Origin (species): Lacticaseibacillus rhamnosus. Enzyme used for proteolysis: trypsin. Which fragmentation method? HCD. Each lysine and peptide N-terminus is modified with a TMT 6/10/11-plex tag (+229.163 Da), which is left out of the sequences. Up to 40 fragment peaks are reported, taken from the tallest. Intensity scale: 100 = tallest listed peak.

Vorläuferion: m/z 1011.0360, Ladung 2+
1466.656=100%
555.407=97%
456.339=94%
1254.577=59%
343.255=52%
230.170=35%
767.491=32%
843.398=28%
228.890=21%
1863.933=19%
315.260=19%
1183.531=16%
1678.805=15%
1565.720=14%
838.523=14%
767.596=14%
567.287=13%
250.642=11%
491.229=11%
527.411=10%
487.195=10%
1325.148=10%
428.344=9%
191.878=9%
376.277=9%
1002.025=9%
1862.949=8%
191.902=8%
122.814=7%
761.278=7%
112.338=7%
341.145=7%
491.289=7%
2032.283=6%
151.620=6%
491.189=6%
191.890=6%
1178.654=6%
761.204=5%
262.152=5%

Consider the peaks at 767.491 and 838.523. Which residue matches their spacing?
The spacing comes out at 71.032. That corresponds to alanine (A), residue mass 71.037.

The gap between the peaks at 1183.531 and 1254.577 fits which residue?
The distance between the peaks is 71.046, which fits the residue mass of alanine (A), 71.037.

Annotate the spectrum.
262.15 → y2 +SR
567.29 → y5 +SFA
843.40 → y7 +FE
1183.53 → y10 +PQD
1254.58 → y11 +A
1466.66 → y13 +PD
1565.72 → y14 +V
1678.81 → y15 +L
343.26 → b1 +L
456.34 → b2 +L
555.41 → b3 +V
767.49 → b5 +PD
838.52 → b6 +A
1178.65 → b9 +PQD
315.26 → a1
428.34 → a2
527.41 → a3
1002.03 → prec-H2O 2+
341.15 → int. PQD
230.17 → intact tag

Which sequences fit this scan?
LLVPDAPQDFESFASR [almost certain]

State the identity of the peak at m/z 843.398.
m/z 843.398, ion y7, the last 7 residues (FESFASR), charge 1+.

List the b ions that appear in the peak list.
b1, b2, b3, b5, b6 and b9.